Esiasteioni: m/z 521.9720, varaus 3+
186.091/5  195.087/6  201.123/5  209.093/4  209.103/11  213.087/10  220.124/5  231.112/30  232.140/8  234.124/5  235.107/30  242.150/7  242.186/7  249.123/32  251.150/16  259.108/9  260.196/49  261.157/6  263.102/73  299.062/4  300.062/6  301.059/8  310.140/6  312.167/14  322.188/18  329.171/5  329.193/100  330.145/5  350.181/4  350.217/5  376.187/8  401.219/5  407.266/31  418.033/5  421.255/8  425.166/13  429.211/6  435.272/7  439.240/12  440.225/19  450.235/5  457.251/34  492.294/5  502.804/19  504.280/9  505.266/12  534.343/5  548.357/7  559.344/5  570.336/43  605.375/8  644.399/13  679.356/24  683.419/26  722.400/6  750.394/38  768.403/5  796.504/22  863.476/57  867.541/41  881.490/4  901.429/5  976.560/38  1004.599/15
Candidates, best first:
#1 EFAVLHALLLQPGR (99%)
Mods: none
Theoretical neutral mass: 1562.8933 Da
Bond coverage: 10 of 13
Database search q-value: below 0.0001
Fragment matches: 209.103 internal HA, 232.140 y2, 242.150 internal LQ, 249.123 a2, 251.150 internal LH, 259.108 b2-H2O, 312.167 y3-NH3, 322.188 internal LHA, 329.193 y3, 330.145 b3-H2O, 350.217 internal VLH, 421.255 internal AVLH, 429.211 b4-H2O, 435.272 internal LHAL, 439.240 y4-H2O, 440.225 y4-NH3, 457.251 y4, 502.804 y9 2+, 559.344 y10 2+, 570.336 y5, 644.399 y12 2+, 679.356 b6-H2O, 683.419 y6, 750.394 b7-H2O, 768.403 b7, 796.504 y7, 863.476 b8-H2O, 867.541 y8, 881.490 b8, 976.560 b9-H2O, 1004.599 y9

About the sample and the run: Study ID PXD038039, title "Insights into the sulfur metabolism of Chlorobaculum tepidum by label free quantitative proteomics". Taxon: Chlorobaculum tepidum TLS. The sample: material: whole cell lysate; time: 20 hours post incubation. Proteins were subjected to digestion with trypsin. Fragment ions were generated by HCD.